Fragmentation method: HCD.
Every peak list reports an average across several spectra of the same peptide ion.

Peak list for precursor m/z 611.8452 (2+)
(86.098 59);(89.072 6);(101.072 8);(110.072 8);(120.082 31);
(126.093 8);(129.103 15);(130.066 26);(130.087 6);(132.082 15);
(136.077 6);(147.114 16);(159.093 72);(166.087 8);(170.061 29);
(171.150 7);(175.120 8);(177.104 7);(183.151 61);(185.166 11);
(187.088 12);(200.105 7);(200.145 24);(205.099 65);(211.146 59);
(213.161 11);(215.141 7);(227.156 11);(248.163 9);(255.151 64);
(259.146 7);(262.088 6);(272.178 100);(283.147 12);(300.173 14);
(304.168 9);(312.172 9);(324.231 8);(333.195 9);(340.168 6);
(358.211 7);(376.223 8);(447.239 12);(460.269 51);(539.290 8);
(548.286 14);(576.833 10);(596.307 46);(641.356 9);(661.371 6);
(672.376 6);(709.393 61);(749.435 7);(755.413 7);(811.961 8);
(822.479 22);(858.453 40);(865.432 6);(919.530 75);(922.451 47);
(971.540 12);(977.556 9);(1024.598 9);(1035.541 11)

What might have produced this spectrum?
FGVPLIGYQTK, 99%

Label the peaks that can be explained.
147.11 = y1, 248.16 = y2, 376.22 = y3, 539.29 = y4, 596.31 = y5, 709.39 = y6, 822.48 = y7, 919.53 = y8, 460.27 = y8^2, 205.10 = b2, 304.17 = b3, 129.10 = y1-H2O, 130.09 = y1-NH3, 358.21 = y3-H2O, 187.09 = b2-H2O, 177.10 = a2, 324.23 = PLI internal, 672.38 = PLIGYQ internal, 86.10 = immonium L/I, 101.07 = immonium Q, 120.08 = immonium F, 136.08 = immonium Y

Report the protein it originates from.
Pseudouridine-5'-phosphate glycosidase (psuG, P33025), residues 181 to 191.

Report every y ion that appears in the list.
y1, y2, y3, y4, y5, y6, y7 and y8.

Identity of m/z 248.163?
The ion observed at m/z 248.163 is y2. It represents the last 2 residues (TK), charge 1+.

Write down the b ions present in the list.
b2 and b3.